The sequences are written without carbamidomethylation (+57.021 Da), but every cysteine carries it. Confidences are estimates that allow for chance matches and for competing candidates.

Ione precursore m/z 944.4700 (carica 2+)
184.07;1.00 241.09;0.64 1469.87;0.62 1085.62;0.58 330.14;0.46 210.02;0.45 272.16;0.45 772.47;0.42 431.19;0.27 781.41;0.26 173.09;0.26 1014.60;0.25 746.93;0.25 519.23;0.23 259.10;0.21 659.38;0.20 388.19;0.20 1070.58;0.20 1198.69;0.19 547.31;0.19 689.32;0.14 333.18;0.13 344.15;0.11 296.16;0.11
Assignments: 333.18 is y3, 547.31 is y5, 781.41 is y7, 259.10 is b2, 330.14 is b3, 431.19 is b4, 241.09 is b2-H2O
Match: (carb)-SQATSTFDLLAYTLDAK
Confidence: 40%

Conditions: The sample was obtained from Salmo salar. Recorded for this sample: material: blood plasma. The protease used was trypsin. MS used: Q Exactive.